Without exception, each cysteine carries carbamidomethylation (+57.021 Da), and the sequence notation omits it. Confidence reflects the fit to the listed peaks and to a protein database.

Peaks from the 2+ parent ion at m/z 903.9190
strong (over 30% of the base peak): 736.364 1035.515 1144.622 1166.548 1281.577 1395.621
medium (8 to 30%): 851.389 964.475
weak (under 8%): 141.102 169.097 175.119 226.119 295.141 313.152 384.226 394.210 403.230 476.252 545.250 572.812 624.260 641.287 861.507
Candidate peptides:
* PAGSVNDMALDAFDLDR, probability 99%
Theoretical neutral mass: 1805.8254 Da; Intensity explained: 84%; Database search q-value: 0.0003; Order not fixed by the main ion series: P1-A2, A12-D14, L15-D16
Fragment ions: 141.102 is a(2); 169.097 is b(2); 175.119 is y(1); 226.119 is b(3); 295.141 is b(4)-H2O; 313.152 is b(4); 394.210 is b(5)-H2O; 403.230 is y(3); 624.260 is b(7)-NH3; 641.287 is b(7); 736.364 is y(6); 851.389 is y(7); 964.475 is y(8); 1035.515 is y(9); 1166.548 is y(10); 1281.577 is y(11); 1395.621 is y(12)

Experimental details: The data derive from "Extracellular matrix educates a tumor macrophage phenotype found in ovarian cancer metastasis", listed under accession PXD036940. Source organism: Homo sapiens. Recorded for this sample: clinical group: ovarian cancer metastasis; extract: ECM enrichment, urea solubilization, trypsin digest. Digestion enzyme: trypsin. MS/MS acquired on Q Exactive.